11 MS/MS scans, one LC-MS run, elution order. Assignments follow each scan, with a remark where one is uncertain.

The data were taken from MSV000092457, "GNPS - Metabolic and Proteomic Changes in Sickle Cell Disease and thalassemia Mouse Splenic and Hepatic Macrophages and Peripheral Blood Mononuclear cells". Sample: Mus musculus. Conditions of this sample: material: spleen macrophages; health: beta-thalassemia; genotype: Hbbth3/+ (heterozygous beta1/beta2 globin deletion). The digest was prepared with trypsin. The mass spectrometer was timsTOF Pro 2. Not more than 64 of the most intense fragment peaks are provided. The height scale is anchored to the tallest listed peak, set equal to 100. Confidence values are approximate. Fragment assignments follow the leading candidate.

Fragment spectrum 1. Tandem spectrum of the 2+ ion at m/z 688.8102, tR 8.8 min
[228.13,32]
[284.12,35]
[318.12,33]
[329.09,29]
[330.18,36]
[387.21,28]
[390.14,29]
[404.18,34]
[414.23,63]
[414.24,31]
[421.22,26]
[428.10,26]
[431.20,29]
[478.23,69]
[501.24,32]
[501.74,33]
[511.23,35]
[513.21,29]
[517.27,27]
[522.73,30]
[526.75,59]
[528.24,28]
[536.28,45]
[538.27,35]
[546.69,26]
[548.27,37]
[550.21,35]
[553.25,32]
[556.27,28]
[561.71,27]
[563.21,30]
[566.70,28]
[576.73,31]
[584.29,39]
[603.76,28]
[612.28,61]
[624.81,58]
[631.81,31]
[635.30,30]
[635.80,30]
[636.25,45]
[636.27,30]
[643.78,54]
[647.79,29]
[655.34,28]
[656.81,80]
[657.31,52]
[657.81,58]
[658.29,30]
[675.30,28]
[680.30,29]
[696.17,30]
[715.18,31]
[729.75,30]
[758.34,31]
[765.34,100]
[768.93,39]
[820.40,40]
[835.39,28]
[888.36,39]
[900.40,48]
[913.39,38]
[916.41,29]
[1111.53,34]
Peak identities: 478.23 y4, 765.34 y7, 501.24 y9++, 513.21 b4, 612.28 b5, 414.23 y4-CH4SO, 835.39 b8-CH4SO, 656.81 precursor-CH4SO++, 680.30 precursor-NH3++, 501.74 y9++ isotope
Sequence: LM[Oxidation]DHVGTEPSM[Oxidation]K
Assignment confidence: 90%
Next best: none found

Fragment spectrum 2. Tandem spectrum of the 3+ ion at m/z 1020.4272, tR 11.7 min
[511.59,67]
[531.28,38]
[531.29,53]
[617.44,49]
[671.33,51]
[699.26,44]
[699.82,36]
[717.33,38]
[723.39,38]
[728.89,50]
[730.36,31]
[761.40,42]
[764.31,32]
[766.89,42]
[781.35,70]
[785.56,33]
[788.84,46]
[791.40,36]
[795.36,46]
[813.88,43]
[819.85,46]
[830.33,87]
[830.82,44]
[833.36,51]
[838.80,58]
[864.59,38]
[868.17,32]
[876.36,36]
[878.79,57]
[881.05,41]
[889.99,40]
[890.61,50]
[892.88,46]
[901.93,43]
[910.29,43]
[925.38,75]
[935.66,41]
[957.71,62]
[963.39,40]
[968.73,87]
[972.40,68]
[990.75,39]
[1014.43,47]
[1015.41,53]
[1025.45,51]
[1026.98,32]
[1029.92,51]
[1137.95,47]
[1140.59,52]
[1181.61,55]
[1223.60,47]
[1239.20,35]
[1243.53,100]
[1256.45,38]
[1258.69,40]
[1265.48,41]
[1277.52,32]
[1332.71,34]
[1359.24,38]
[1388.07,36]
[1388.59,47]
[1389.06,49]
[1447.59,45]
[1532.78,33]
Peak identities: 531.28 y5, 717.33 y7, 972.40 y17++, 1243.53 y22++, 1388.07 y24++, 892.88 b15++, 963.39 y17-H2O++, 819.85 b14-H2O++, 1014.43 precursor-H2O+++
Sequence: GVQC[Carbamidomethyl]EGEEINC[Carbamidomethyl]HDKQEENDAGETDPAK
Assignment confidence: 60%
Next best: none found

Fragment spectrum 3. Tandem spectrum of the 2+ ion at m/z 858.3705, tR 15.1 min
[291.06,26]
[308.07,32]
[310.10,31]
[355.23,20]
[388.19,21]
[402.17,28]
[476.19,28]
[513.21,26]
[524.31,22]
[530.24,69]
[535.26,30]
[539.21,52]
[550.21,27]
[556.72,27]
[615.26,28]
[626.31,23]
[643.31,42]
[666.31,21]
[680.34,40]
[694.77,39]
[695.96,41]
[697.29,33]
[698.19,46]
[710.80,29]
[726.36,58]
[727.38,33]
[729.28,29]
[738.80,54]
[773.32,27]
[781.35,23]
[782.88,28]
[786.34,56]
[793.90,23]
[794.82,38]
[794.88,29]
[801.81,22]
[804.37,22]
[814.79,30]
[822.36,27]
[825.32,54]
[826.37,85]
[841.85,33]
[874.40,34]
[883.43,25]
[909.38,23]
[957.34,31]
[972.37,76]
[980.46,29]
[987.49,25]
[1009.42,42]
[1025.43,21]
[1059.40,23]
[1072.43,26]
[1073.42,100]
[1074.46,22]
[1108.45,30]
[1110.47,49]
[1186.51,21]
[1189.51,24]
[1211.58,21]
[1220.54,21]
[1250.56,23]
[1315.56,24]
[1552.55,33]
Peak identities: 825.32 y7, 972.37 y8, 1073.42 y9, 1186.51 y10, 773.32 y13++, 402.17 b4, 530.24 b5, 643.31 b6, 1108.45 b10, 1009.42 y9-CH4SO, 1250.56 y11-CH4SO, 729.28 y12-NH3++, 513.21 b5-NH3, 726.36 b7-H2O, 826.37 precursor-CH4SO++
Sequence: LGAC[Carbamidomethyl]QITM[Oxidation]C[Carbamidomethyl]GTGM[Oxidation]QR
Assignment confidence: 99%
Next best: none found

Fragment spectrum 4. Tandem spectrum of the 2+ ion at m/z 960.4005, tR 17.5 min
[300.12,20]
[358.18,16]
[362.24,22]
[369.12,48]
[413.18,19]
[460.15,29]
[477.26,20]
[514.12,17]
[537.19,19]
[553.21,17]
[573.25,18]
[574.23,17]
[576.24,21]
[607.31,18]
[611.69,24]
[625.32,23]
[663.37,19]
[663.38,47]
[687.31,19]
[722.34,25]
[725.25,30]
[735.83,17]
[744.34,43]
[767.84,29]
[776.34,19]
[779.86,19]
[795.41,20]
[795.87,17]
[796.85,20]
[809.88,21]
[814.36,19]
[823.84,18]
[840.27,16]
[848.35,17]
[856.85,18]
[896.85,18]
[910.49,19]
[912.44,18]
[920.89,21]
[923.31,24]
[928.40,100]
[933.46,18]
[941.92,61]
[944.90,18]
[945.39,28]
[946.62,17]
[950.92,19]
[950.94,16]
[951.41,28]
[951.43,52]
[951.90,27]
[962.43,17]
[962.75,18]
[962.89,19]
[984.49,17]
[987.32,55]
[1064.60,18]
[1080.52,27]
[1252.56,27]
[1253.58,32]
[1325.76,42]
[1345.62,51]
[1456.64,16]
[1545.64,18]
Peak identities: 362.24 y3, 477.26 y4, 1080.52 y9, 1252.56 y11, 776.34 y14++, 369.12 b3, 553.21 b5, 725.25 b7, 840.27 b8, 987.32 b9, 744.34 y14-CH4SO++, 767.84 y14-NH3++, 923.31 b9-CH4SO, 928.40 precursor-CH4SO++, 951.41 precursor-H2O++, 951.90 precursor-NH3++, 460.15 int(C[Carbamidomethyl]PSD)
Sequence: [Gln->pyro-Glu]-QPC[Carbamidomethyl]PSDGDM[Oxidation]VIDEDKSK
Assignment confidence: 99%
Next best: none found

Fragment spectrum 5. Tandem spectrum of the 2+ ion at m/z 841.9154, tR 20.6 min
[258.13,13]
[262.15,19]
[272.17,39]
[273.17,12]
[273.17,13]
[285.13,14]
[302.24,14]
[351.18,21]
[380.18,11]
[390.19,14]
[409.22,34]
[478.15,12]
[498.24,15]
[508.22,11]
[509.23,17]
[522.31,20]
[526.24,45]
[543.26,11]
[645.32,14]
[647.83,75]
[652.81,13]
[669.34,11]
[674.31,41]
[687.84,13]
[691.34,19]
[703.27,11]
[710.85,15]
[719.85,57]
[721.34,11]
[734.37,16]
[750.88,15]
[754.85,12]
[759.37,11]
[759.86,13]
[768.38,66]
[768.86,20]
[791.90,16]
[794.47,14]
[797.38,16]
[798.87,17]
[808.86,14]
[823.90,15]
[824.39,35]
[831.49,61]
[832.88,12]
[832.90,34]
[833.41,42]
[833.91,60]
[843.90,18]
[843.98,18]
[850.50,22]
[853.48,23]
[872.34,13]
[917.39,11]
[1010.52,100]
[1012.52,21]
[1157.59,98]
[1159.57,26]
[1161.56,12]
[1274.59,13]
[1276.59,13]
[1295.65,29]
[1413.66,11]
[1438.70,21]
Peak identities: 272.17 y2, 409.22 y3, 522.31 y4, 850.50 y8, 1010.52 y9, 1157.59 y10, 647.83 y11++, 691.34 y12++, 1438.70 y13, 719.85 y13++, 768.38 y14++, 526.24 b5, 1274.59 b12, 754.85 b14++, 710.85 y13-H2O++, 759.37 y14-H2O++, 759.86 y14-NH3++, 508.22 b5-H2O, 872.34 b8-H2O, 832.90 precursor-H2O++, 833.41 precursor-NH3++, 833.91 precursor-NH3++ isotope
Sequence: FPGSHFC[Carbamidomethyl]GGTLIHPR
Assignment confidence: 99%
Next best: none found

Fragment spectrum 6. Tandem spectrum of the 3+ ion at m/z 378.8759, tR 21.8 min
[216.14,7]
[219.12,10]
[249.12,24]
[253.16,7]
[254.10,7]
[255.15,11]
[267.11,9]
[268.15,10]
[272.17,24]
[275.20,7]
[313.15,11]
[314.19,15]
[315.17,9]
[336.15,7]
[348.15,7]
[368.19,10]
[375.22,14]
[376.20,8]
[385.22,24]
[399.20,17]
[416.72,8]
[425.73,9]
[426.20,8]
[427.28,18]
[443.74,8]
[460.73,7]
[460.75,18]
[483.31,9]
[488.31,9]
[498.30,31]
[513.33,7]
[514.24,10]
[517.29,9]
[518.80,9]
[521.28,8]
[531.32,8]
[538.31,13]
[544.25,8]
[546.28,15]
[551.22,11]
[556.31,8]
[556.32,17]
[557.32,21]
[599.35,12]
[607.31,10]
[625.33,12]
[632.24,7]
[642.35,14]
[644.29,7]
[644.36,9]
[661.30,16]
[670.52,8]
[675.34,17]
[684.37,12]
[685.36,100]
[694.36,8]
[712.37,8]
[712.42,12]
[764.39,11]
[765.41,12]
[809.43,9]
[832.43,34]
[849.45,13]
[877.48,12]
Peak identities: 849.45 y6, 460.75 y7++, 517.29 y8++, 427.28 y3-NH3, 556.32 y4-NH3, 684.37 y5-H2O, 685.36 y5-NH3, 832.43 y6-NH3, 416.72 y6-NH3++
Sequence: TLAFEELRR
Assignment confidence: 60%
Next best: none found

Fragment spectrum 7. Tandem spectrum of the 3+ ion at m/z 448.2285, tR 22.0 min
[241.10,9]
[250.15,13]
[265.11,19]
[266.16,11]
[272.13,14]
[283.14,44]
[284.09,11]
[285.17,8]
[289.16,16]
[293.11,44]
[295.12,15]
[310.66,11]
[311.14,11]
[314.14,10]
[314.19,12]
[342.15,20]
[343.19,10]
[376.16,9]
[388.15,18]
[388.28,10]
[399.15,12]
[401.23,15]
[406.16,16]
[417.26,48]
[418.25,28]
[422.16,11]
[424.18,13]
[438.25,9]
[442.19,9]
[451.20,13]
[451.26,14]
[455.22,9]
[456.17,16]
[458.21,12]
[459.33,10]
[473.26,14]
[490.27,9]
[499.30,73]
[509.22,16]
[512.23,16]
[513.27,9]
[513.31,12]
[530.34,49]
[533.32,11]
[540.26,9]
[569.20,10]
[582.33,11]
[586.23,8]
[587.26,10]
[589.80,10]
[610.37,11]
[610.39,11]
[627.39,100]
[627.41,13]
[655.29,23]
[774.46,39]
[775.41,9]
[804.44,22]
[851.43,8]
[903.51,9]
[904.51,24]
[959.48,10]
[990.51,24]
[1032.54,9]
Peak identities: 417.26 y3, 530.34 y4, 627.39 y5, 774.46 y6, 903.51 y7, 1032.54 y8, 311.14 b2, 513.31 y4-NH3, 610.37 y5-NH3, 589.80 y9-NH3++, 283.14 a2, 388.15 int(EEF-H2O), 406.16 int(EEF), 422.16 int(YEE)
Sequence: FYEEFPINRK
Assignment confidence: 99%
Next best: none found

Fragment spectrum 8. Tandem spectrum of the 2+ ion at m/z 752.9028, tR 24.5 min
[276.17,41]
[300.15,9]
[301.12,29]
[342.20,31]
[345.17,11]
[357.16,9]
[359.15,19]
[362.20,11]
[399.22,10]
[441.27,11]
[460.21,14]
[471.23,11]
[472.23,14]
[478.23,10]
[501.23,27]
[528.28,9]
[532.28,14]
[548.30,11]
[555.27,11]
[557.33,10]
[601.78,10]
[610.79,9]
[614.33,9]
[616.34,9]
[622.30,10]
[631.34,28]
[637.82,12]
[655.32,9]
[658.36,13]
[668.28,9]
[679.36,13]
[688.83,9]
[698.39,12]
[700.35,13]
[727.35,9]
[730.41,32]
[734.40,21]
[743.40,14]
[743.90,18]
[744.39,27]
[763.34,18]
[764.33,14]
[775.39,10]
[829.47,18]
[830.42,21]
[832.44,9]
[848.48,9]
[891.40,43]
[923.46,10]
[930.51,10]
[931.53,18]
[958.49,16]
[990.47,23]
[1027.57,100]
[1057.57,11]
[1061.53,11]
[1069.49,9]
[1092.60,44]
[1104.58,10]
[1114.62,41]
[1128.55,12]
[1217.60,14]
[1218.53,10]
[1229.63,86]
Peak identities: 532.28 y4, 631.34 y5, 730.41 y6, 829.47 y7, 930.51 y8, 1027.57 y9, 1114.62 y10, 1229.63 y11, 679.36 y12++, 276.17 b2, 478.23 b4, 775.39 b7, 1217.60 b11, 460.21 b4-H2O, 743.90 precursor-H2O++, 744.39 precursor-NH3++
Sequence: FKDSPTVVVEDLR
Assignment confidence: 99%
Next best: none found

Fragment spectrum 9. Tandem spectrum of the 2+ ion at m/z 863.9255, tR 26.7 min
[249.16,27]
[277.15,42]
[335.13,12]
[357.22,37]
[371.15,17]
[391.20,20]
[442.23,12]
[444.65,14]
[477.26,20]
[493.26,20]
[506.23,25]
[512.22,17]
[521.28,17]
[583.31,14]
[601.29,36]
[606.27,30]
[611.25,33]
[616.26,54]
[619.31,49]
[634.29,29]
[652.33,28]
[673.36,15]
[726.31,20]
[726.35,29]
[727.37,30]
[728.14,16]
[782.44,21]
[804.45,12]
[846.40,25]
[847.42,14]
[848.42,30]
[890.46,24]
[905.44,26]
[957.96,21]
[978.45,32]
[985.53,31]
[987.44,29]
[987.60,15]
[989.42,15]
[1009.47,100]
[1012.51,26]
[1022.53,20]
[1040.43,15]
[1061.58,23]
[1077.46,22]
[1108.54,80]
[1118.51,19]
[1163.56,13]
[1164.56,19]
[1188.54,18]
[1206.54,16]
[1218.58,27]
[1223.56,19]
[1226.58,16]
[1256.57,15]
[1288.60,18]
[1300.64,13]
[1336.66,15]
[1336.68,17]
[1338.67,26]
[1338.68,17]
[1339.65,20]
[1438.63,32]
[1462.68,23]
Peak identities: 846.40 y7, 1009.47 y8, 1108.54 y9, 1223.56 y10, 1336.66 y11, 277.15 b2, 391.20 b3, 619.31 b5, 1206.54 y10-NH3, 601.29 b5-H2O, 249.16 a2, 442.23 int(NLDV), 512.22 int(YGYQ)
Sequence: LYNLDVYGYQVHDK
Assignment confidence: 90%
Next best: none found

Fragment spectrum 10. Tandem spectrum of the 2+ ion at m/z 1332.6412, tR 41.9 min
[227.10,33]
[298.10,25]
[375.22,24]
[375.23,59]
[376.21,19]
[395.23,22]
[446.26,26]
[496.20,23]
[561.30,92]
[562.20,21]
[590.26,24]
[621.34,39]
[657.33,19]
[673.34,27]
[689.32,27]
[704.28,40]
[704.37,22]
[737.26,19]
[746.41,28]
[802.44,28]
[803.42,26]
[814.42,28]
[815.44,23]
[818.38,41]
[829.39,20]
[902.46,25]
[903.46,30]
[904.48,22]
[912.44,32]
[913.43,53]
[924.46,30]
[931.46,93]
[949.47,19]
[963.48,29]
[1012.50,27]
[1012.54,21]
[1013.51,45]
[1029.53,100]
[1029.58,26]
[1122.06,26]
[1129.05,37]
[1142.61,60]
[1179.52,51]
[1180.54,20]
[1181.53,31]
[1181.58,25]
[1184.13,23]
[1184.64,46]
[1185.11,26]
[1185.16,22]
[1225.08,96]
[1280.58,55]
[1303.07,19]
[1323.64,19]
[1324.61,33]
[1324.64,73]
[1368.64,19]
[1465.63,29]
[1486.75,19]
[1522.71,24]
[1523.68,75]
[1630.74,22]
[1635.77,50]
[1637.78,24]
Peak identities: 375.23 y3, 561.30 y5, 1179.52 y11, 1280.58 y12, 1465.63 y15, 1635.77 y17, 818.38 y17++, 924.46 y19++, 1225.08 y24++, 704.28 b6, 1029.53 b9, 1142.61 b10, 912.44 b8-H2O, 913.43 b8-NH3, 1012.50 b9-NH3, 1323.64 precursor-H2O++
Sequence: NTPEFDILVIGGGATGC[Carbamidomethyl]GC[Carbamidomethyl]ALDAVTR
Assignment confidence: 90%
Next best: none found

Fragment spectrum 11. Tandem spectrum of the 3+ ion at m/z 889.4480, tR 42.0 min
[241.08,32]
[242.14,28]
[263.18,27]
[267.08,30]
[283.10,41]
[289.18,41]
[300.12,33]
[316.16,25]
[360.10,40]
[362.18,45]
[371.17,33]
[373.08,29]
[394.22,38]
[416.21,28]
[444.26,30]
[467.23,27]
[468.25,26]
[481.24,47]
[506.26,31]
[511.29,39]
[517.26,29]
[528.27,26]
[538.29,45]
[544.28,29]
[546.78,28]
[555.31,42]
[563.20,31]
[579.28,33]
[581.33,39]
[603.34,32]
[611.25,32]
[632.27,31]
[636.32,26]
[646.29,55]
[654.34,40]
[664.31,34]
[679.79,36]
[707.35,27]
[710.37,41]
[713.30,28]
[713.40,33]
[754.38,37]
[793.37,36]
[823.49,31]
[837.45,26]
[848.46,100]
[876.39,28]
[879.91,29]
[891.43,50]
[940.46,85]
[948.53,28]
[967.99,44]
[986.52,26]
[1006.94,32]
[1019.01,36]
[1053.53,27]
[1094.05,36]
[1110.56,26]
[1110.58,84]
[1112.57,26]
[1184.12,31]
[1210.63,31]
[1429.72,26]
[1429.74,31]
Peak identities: 468.25 y4, 754.38 y7, 940.46 y8, 1053.53 y9, 1110.58 y10, 1429.72 y13, 967.99 y18++, 1184.12 y22++, 300.12 b3, 579.28 y5-NH3, 546.78 y10-H2O++, 283.10 b3-NH3, 467.23 b5-NH3
Sequence: NGQIAFTGTTFVGYVGLWTGQSPHK
Assignment confidence: 90%
Next best: none found